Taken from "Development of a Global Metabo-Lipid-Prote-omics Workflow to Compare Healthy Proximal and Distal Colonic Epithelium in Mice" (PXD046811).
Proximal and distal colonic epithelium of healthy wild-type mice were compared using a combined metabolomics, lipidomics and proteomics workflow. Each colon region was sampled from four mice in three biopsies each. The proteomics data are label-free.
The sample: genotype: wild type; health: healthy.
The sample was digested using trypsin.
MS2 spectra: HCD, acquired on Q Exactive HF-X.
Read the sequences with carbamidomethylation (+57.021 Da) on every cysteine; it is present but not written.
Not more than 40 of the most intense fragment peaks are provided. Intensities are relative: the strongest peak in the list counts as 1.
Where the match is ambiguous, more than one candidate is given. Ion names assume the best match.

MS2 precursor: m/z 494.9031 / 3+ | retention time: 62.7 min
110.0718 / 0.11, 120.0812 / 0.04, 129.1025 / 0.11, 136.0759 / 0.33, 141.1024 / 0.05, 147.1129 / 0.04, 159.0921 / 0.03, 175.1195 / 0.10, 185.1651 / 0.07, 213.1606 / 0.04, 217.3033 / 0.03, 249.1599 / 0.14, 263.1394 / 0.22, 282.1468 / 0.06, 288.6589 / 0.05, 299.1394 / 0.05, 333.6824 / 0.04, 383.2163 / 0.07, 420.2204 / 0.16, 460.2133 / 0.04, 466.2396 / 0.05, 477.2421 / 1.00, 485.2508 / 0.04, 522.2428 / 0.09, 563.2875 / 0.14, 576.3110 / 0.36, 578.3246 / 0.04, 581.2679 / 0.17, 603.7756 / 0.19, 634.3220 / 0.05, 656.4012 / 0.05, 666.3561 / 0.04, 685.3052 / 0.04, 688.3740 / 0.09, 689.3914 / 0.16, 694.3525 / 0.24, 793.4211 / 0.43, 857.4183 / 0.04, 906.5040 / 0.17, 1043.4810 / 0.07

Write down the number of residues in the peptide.
Number of residues: 11.

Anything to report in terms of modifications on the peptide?
None.

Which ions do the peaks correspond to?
[(175.12, "y1"), (485.25, "y3"), (857.42, "y6"), (1043.48, "y8"), (522.24, "y8^2"), (603.78, "y9^2"), (685.31, "y10^2"), (249.16, "a2"), (120.08, "immonium F"), (136.08, "immonium Y")]

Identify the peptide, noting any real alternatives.
LYYGEDEKYFR, probability 99%
Probably mixed in: SQIHDIVLVGGSTR/3 at m/z 494.61, with y4 420.22, b4 466.24, y5 477.24, y6 576.31, b5 581.27, y7 689.39, b6 694.35, b7 793.42, b8 906.50